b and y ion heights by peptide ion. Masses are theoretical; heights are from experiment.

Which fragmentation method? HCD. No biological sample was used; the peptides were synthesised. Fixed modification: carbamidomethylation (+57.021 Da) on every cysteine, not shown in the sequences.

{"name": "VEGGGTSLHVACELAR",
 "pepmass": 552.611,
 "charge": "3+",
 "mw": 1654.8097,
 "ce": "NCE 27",
 "mz": [229.118, 478.243, 534.785, 578.301, 628.824, 648.313, 657.335, 685.846, 714.357, 719.350, 778.878, 818.419, 955.478],
 "i": [160, 40, 10, 30, 20, 30, 40, 60, 1000, 90, 310, 60, 60],
 "ion": ["b2", "y8++", "y9++", "y10++", "y11++", "y5", "y12++", "y13++", "y14++", "y6", "y15++", "y7", "y8"]}

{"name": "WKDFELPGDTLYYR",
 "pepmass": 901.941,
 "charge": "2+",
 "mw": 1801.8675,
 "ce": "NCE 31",
 "mz": [175.119, 315.182, 338.182, 430.208, 501.246, 549.285, 577.277, 614.330, 706.320, 715.377, 808.901, 819.404, 830.404, 887.426, 984.479, 1088.505, 1097.563, 1226.605, 1373.674, 1488.701],
 "i": [40, 110, 20, 130, 30, 20, 30, 20, 60, 180, 90, 150, 20, 50, 1000, 10, 260, 120, 120, 250],
 "ion": ["y1", "b2", "y2", "b3", "y3", "y9++", "b4", "y4", "b5", "y5", "y13++", "b6", "y6", "y7", "y8", "b9", "y9", "y10", "y11", "y12"]}

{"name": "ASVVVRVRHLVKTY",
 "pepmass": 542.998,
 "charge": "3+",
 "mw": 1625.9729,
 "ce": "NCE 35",
 "mz": [159.076, 258.145, 357.213, 458.772, 586.357, 635.891, 685.425, 711.451, 734.959, 778.475, 916.536],
 "i": [80, 50, 30, 20, 220, 670, 1000, 20, 300, 190, 40],
 "ion": ["b2", "b3", "b4", "y7++", "y9++", "y10++", "y11++", "b7", "y12++", "y13++", "y7"]}

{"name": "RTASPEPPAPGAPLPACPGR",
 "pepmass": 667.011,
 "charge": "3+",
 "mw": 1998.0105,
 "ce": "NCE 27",
 "mz": [321.664, 329.160, 329.193, 370.190, 385.703, 416.225, 418.717, 434.229, 454.235, 469.747, 489.224, 502.762, 531.272, 546.785, 560.261, 566.791, 615.317, 630.830, 642.321, 657.314, 671.859, 679.356, 739.373, 770.398, 836.426, 867.451, 907.463, 938.488, 995.509, 1061.537, 1092.562, 1132.575, 1163.599, 1260.652, 1342.711],
 "i": [20, 350, 50, 170, 20, 50, 180, 270, 180, 50, 40, 70, 190, 820, 40, 200, 110, 10, 810, 860, 60, 410, 60, 60, 10, 1000, 980, 40, 80, 60, 290, 320, 30, 40, 40],
 "ion": ["b6++", "y6++", "y3", "b7++", "y7++", "b4", "b8++", "y8++", "b9++", "y9++", "y4", "b10++", "b11++", "y11++", "y5", "b12++", "b13++", "y13++", "b6", "y6", "b14++", "y14++", "b7", "y7", "b8", "y8", "b9", "y9", "y10", "b11", "y11", "b12", "y12", "y13", "b14"]}

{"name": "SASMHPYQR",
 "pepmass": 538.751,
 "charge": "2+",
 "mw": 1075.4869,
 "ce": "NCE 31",
 "mz": [159.076, 175.119, 246.108, 282.150, 303.178, 350.680, 416.200, 459.716, 466.241, 495.235, 514.208, 563.294, 700.353, 831.393, 902.383, 918.425],
 "i": [80, 70, 150, 20, 20, 230, 40, 170, 30, 60, 140, 1000, 310, 80, 20, 130],
 "ion": ["b2", "y1", "b3", "y4++", "y2", "y5++", "y6++", "y7++", "y3", "y8++", "b5", "y4", "y5", "y6", "b8", "y7"]}

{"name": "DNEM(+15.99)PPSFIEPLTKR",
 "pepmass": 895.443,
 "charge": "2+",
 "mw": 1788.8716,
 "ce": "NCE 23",
 "mz": [175.119, 230.077, 303.214, 359.120, 404.262, 506.155, 614.398, 642.869, 716.387, 743.441, 780.908, 837.930, 856.525, 934.361, 1003.594, 1047.445, 1090.625, 1176.488, 1187.678, 1284.731],
 "i": [40, 30, 10, 130, 10, 270, 170, 1000, 220, 80, 60, 300, 50, 30, 30, 40, 10, 50, 80, 510],
 "ion": ["y1", "b2", "y2", "b3", "y3", "b4", "y5", "y11++", "y12++", "y6", "y13++", "y14++", "y7", "b8", "y8", "b9", "y9", "b10", "y10", "y11"]}

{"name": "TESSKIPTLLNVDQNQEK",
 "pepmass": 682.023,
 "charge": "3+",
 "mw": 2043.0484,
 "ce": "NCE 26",
 "mz": [147.113, 231.098, 276.155, 318.130, 404.214, 422.724, 430.709, 479.266, 487.731, 518.257, 533.257, 535.808, 544.273, 592.830, 642.364, 646.341, 699.877, 761.342, 844.441, 860.411, 863.970, 907.486, 957.525, 972.008, 974.454, 1070.609, 1087.538, 1184.652, 1398.747],
 "i": [72, 530, 48, 36, 48, 60, 60, 193, 96, 108, 72, 120, 96, 205, 133, 361, 84, 1000, 193, 410, 24, 385, 494, 12, 663, 108, 108, 72, 72],
 "ion": ["y1", "b2", "y2", "b3", "y3", "b8++", "y7++", "b9++", "y8++", "y4", "b5", "b10++", "y9++", "b11++", "b12++", "b6", "b13++", "y6", "b8", "y7", "y15++", "y16++", "b9", "y17++", "y8", "b10", "y9", "b11", "b13"]}

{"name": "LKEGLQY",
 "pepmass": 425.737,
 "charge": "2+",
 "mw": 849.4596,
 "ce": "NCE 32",
 "mz": [182.081, 242.186, 271.171, 310.140, 371.229, 428.250, 541.334, 669.393, 737.383],
 "i": [1000, 170, 20, 90, 100, 260, 130, 100, 280],
 "ion": ["y1", "b2", "b5++", "y2", "b3", "b4", "b5", "b6", "y6"]}

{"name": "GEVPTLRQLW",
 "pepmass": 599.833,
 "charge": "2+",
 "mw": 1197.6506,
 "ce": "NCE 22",
 "mz": [187.071, 205.097, 286.140, 318.181, 457.266, 497.788, 506.801, 597.324, 602.341, 715.425, 753.425, 816.473, 881.484, 913.525, 994.568, 1012.594],
 "i": [160, 110, 170, 30, 1000, 100, 190, 10, 40, 20, 10, 30, 30, 510, 120, 20],
 "ion": ["b2", "y1", "b3", "y2", "y7++", "b9++", "y8++", "b6", "y4", "y5", "b7", "y6", "b8", "y7", "b9", "y8"]}

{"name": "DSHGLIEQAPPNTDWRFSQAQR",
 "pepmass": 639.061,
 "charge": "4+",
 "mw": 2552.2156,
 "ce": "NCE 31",
 "mz": [175.119, 298.163, 340.125, 376.682, 397.147, 440.712, 476.230, 502.580, 510.231, 534.931, 539.781, 623.315, 647.818, 704.839, 736.374, 752.357, 753.366, 801.892, 837.411, 880.416, 901.440, 951.453, 1078.554],
 "i": [40, 30, 20, 50, 50, 60, 30, 50, 120, 600, 360, 150, 20, 60, 20, 130, 550, 1000, 140, 130, 20, 130, 30],
 "ion": ["y1", "y7+++", "b3", "b7++", "b4", "b8++", "b9++", "y12+++", "b5", "y13+++", "y8++", "b6", "y10++", "y11++", "y6", "b7", "y12++", "y13++", "y14++", "b8", "y15++", "b9", "y8"]}

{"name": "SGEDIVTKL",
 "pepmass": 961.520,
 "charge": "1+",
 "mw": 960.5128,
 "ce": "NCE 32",
 "mz": [260.197, 274.103, 361.245, 389.130, 460.313, 502.214, 573.397, 601.283, 702.330],
 "i": [230, 150, 410, 1000, 180, 620, 120, 260, 140],
 "ion": ["y2", "b3", "y3", "b4", "y4", "b5", "y5", "b6", "b7"]}